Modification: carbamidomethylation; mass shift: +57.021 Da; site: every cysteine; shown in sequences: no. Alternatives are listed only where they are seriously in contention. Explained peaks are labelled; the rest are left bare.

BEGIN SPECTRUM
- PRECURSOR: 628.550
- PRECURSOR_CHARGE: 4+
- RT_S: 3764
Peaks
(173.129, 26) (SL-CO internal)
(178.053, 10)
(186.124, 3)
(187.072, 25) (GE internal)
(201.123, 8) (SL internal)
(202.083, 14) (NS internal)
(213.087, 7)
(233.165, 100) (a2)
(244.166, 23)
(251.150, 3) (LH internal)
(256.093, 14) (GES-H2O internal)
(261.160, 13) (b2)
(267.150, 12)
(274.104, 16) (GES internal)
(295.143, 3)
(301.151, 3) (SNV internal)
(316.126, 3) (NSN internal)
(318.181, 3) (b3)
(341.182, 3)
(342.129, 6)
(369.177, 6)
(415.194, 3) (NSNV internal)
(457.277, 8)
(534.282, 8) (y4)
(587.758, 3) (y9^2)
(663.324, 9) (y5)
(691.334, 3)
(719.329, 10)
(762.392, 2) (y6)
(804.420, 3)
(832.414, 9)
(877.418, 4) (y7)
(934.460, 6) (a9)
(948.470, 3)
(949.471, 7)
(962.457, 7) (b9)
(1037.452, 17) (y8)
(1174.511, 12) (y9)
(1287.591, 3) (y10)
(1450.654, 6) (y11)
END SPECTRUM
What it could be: {"FIGESLNSNVYLHCDVEACRK": "99%"}
Calculated monoisotopic mass: 2510.1682 Da
Bonds covered: 11 of 20
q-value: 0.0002
Measured neutral mass: 2510.171 Da

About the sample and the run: enzyme=trypsin. Mass spectrometer used: Q Exactive.